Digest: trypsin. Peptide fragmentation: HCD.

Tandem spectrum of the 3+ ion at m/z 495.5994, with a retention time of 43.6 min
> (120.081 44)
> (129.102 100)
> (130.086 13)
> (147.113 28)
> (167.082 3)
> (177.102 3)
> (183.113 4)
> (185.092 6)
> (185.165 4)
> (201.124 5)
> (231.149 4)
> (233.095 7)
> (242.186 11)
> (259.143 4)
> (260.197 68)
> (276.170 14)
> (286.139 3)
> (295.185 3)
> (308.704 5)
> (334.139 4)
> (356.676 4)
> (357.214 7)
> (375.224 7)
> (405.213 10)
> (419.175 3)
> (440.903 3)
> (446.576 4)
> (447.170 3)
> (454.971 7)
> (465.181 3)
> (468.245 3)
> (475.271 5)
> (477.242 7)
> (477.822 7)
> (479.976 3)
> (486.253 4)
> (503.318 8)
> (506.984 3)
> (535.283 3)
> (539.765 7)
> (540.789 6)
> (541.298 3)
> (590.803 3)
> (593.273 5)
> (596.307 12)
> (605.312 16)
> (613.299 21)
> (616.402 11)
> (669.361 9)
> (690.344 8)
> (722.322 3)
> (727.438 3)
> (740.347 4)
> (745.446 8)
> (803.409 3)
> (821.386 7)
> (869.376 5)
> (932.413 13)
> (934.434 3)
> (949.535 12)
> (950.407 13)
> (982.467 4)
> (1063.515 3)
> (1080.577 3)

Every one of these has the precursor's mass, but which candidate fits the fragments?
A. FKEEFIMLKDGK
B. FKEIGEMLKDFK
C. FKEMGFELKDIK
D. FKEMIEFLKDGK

Answer: C

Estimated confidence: 0.99
Assignments: y1 +K (147.113); y2 +I (260.197); y3 +D (375.224); y4 +K (503.318); y5 +L (616.402); y5^2 (308.704); y6 +E (745.446); y8 +GF (949.535); y8^2 (475.271); y9 +M (1080.577); y9^2 (540.789); y10^2 +E (605.312); y11^2 +K (669.361); y11^3 (446.576); b2 +FK (276.170); b3 +E (405.213); b5 +MG (593.273); b6 +F (740.347); b8 +EL (982.467); b10^2 +KD (613.299); y1-18 (129.102); y1-17 (130.086); y2-18 (242.186); y3-18 (357.214); y6-18 (727.438); y10-18^2 (596.307); b2-17 (259.143); GFE internal (334.139); EMGF internal (465.181); ELKD internal (486.253); imm(F) (120.081)